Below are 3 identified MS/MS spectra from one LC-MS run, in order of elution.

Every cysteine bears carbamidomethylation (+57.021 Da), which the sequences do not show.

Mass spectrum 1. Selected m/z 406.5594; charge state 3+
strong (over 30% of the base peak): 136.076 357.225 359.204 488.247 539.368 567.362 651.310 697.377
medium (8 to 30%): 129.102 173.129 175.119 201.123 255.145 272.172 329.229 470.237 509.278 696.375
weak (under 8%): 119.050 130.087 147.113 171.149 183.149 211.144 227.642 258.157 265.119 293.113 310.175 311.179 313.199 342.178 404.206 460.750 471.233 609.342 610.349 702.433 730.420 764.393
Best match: RTVPLYESPR
Posterior probability: 0.99
Mods: none
Elemental formula: C54H88N16O16
Precursor mass error: -0.0 ppm
Bond coverage: 8 of 9
Peaks accounted for: b3 = 357.225, immonium Y = 136.076, y5 = 651.310, b5 = 567.362, y4 = 488.247, y3 = 359.204, a5 = 539.368, a3 = 329.229, y1 = 175.119, y2-NH3 = 255.145, int. TV-CO = 173.129, y4-H2O = 470.237, y2 = 272.172, int. TV = 201.123, int. PL-CO = 183.149, b2 = 258.157, int. YE-CO = 265.119, b6 = 730.420, a6 = 702.433, y3-NH3 = 342.178, y6 = 764.393, b4^2+ = 227.642, int. YE = 293.113, int. PL = 211.144

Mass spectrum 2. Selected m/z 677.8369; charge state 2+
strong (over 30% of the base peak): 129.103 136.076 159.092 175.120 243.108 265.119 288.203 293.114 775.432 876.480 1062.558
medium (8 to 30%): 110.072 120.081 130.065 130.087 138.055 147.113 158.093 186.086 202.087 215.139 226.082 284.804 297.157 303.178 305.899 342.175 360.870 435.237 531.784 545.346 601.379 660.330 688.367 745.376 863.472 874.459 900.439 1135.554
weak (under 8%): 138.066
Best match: YEWTTEKELR
Posterior probability: 0.99
Mods: none
Elemental formula: C61H91N15O20
Precursor mass error: +2.0 ppm
Bond coverage: 6 of 9
Peaks accounted for: y8 = 1062.558, y7 = 876.480, y1 = 175.120, y2 = 288.203, immonium Y = 136.076, a2 = 265.119, b2 = 293.114, y6 = 775.432, immonium W = 159.092, y8^2+ = 531.784, y4 = 545.346, y1-NH3 = 158.093

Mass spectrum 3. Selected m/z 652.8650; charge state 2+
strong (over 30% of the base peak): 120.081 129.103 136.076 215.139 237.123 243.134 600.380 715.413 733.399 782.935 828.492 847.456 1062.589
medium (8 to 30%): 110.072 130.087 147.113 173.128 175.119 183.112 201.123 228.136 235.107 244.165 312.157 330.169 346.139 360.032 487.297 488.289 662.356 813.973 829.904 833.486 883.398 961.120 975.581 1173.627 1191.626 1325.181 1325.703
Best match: IESFLDISRPK
Posterior probability: 0.99
Mods: none
Elemental formula: C59H97N15O18
Precursor mass error: +1.4 ppm
Bond coverage: 9 of 10
Peaks accounted for: immonium F = 120.081, y6 = 715.413, y1-H2O = 129.103, y9 = 1062.589, b2 = 243.134, y7 = 828.492, a2 = 215.139, y5 = 600.380, int. IS = 201.123, y1-NH3 = 130.087, y8 = 975.581, y10 = 1191.626, y4 = 487.297, int. SF = 235.107, b3-H2O = 312.157, y1 = 147.113, b3 = 330.169, y10-H2O = 1173.627, y8^2+ = 488.289, y2 = 244.165, int. IS-CO = 173.128, int. IS-H2O = 183.112

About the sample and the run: The sample derives from Homo sapiens. Which fragmentation method? HCD.